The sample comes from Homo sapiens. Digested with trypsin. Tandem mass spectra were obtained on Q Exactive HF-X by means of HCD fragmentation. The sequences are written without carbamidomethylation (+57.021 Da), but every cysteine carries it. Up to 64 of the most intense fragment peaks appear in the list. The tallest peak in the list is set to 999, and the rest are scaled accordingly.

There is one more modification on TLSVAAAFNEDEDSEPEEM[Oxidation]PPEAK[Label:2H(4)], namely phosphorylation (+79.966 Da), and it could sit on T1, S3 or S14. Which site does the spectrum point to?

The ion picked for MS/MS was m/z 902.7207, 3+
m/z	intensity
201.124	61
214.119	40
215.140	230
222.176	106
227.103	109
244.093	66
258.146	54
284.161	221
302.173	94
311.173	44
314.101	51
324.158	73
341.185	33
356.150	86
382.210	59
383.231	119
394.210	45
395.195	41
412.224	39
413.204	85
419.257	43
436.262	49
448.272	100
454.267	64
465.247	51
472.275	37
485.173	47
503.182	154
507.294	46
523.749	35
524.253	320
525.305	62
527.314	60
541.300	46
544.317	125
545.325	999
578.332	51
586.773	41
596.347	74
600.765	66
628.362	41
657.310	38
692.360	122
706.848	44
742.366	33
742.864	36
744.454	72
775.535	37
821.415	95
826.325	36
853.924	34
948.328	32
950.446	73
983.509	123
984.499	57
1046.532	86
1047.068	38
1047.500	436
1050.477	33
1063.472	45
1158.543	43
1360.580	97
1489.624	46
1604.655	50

site: S14 | peptide: TLSVAAAFNEDEDS[Phospho]EPEEM[Oxidation]PPEAK[Label:2H(4)]. b(3) at 302.173 and b(5) at 472.275 can be matched with the modification on S14, but not with it on S3. The assignment to S14 agrees with b(2) at 215.140, b(3) at 302.173 and b(5) at 472.275, while the assignment to T1 does not.

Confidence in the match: very strong, 99%
Labelled peaks:
201.124 → int. LS
214.119 → int. AAA
215.140 → b(2)
222.176 → y(2)
227.103 → int. EP
244.093 → int. NE
258.146 → int. SVA
284.161 → b(3)-H2O
302.173 → b(3)
324.158 → int. PPE
383.231 → b(4)-H2O
395.195 → int. PPEA
448.272 → y(4)
454.267 → b(5)-H2O
472.275 → b(5)
503.182 → int. PEEM[Oxidation]
524.253 → y(9)++
525.305 → b(6)-H2O
527.314 → y(5)-H2O
545.325 → y(5)
596.347 → b(7)-H2O
628.362 → y(6)-CH4SO
692.360 → y(6)
950.446 → y(8)
1047.500 → y(9)
1360.580 → y(12)-H3PO4
1489.624 → y(13)-H3PO4
1604.655 → y(14)-H3PO4